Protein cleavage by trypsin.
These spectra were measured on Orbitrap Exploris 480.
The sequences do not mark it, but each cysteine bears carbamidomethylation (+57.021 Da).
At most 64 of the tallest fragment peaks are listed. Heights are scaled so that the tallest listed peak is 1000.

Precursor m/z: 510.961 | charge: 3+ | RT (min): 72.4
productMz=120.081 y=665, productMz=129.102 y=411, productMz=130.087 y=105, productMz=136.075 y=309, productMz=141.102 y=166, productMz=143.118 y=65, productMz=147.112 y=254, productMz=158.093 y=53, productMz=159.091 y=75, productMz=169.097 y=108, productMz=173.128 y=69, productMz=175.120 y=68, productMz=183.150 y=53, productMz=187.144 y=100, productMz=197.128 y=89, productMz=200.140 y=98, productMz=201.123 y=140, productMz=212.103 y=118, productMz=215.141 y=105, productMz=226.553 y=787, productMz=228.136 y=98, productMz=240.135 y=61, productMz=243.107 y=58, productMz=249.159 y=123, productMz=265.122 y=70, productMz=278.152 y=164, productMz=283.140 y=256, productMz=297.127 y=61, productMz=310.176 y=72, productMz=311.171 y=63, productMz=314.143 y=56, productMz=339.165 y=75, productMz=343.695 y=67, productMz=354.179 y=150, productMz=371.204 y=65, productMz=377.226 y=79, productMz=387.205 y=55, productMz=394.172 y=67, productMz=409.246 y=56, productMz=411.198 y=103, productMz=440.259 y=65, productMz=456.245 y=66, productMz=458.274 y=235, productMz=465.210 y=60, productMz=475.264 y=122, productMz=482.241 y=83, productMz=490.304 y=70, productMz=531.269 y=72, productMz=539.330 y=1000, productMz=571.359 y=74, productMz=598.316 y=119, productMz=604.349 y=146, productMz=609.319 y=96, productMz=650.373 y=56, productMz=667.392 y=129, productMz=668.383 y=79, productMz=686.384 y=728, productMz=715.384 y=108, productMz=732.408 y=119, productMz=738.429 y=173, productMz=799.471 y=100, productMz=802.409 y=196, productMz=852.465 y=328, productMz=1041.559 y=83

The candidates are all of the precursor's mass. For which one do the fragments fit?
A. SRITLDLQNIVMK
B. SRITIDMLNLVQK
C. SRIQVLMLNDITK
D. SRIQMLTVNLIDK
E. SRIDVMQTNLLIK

Answer: A
Matching b and y ions: 12 for A, 5 for B, 1 for C, 2 for D and 2 for E.

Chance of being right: 99%
Explained peaks:
y1 147.112
y2 278.152
y3 377.226
y4 490.304
y5 604.349
y6 732.408
b4 458.274
b5 571.359
b6 686.384
b6 2+ 343.695
b7 799.471
b9 1041.559
y1-H2O 129.102
y1-NH3 130.087
y6-NH3 715.384
b4-H2O 440.259
b6-H2O 668.383